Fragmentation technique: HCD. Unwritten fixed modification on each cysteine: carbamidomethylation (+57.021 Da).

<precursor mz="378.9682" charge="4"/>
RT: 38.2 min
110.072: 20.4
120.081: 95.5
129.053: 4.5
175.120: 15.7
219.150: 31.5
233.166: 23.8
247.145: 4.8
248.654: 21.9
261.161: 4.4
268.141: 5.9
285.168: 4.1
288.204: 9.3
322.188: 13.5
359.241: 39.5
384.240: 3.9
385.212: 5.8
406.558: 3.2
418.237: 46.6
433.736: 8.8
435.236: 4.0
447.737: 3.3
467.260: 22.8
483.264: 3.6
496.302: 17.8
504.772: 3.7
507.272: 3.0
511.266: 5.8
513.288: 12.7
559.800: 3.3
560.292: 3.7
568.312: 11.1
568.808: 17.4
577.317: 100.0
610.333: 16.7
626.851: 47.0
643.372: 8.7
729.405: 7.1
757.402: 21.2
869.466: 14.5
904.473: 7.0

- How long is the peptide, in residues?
  Its length is 12 residues.

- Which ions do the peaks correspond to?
  175.12 = y1, 288.20 = y2, 359.24 = y3, 496.30 = y4, 248.65 = y4^2+, 643.37 = y5, 322.19 = y5^2+, 869.47 = y7, 435.24 = y7^2+, 513.29 = y8^2+, 577.32 = y9^2+, 385.21 = y9^3+, 626.85 = y10^2+, 418.24 = y10^3+, 467.26 = y11^3+, 261.16 = b2, 504.77 = y8-NH3^2+, 568.31 = y9-H2O^2+, 568.81 = b9-H2O^2+, 233.17 = a2, 219.15 = internal FV-CO, 247.15 = internal FV, 285.17 = internal QR, 511.27 = internal QRPE, 110.07 = imm. H, 120.08 = imm. F

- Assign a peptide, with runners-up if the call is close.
  LFVQRPEFHALR, confident

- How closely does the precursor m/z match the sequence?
  Compared with the calculated m/z (378.9663), the error amounts to +5.0 ppm.

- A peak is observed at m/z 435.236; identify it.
  m/z 435.236 is labelled y7^2+, which refers to the last 7 residues (PEFHALR), charge 2+.